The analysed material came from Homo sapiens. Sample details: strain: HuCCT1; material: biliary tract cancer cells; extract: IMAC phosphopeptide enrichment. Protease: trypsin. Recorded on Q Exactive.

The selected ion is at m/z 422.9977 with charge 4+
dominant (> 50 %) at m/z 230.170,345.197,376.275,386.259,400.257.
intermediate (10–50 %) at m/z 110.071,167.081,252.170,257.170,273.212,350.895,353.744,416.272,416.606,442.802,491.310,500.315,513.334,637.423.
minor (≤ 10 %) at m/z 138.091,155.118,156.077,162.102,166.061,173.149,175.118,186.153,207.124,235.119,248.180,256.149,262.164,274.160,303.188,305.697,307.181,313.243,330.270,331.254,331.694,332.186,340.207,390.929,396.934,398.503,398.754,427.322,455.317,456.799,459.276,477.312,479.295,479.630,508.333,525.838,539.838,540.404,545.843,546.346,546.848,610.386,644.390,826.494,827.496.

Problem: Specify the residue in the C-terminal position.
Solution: The residue is lysine (K).

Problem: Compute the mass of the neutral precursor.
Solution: That works out to 1687.962 Da: (m/z − 1.00728) × 4.

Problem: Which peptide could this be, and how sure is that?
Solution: [TMT6plex]-DPK[TMT6plex]LS[Phospho]PHK[TMT6plex] (0.99)

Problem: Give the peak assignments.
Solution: 110.071 = immonium H, 207.124 = internal PH-28, 230.170 = cleaved tag, 235.119 = internal PH, 257.170 = y(2)(2+), 305.697 = y(3)(2+), 340.207 = y(4)-98(2+), 345.197 = b(1), 376.275 = y(1), 398.503 = precursor-98(4+), 398.754 = precursor-98(4+) iso1, 400.257 = b(3)(2+), 427.322 = internal PK[TMT6plex]-28, 455.317 = internal PK[TMT6plex], 456.799 = b(4)(2+), 491.310 = b(5)-98(2+), 513.334 = y(2), 539.838 = b(6)-98(2+), 610.386 = y(3)

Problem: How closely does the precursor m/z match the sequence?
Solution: We calculate m/z 422.9980, so the error is -0.8 ppm.